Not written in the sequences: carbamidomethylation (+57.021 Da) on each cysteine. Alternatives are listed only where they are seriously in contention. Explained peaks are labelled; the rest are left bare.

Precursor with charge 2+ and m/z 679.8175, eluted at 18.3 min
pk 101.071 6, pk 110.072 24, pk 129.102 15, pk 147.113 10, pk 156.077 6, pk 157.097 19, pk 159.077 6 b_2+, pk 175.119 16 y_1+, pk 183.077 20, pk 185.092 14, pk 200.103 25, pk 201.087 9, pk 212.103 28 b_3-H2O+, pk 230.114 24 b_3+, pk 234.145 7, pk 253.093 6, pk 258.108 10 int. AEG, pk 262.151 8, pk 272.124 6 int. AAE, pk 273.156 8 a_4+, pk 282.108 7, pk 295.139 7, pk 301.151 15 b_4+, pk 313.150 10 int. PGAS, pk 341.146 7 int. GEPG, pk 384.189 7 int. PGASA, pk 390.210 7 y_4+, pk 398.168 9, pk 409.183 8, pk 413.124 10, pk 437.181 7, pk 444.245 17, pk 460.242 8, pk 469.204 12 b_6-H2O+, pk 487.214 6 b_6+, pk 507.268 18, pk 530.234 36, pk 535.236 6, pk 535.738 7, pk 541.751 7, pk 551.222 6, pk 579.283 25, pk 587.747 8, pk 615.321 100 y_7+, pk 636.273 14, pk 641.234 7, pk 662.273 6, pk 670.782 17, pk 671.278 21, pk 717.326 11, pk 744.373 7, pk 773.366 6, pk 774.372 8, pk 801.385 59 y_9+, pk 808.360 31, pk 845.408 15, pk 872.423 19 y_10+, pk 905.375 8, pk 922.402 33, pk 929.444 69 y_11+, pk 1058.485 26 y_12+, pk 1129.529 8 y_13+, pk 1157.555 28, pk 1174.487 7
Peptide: ASAAEGAGEPGASAGR - very high
Mods: none
Calculated monoisotopic mass: 1357.6222 Da
Precursor error: -1.3 ppm
Source protein: WD repeat-containing protein 26 (Wdr26, A0A494BB75)
Measured neutral mass: 1357.620 Da
Order taken from the database: A1-S2, G8-E9, P10-A12, S13-G15

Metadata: The specimen is from Mus musculus. The sample: strain: T. gondii ME49 expressing GFP and luciferase; material: bone marrow-derived dendritic cells; treatment: Toxoplasma gondii infection; time: 2 h post-infection. The sample was digested using trypsin. Measured on Q Exactive HF (HCD).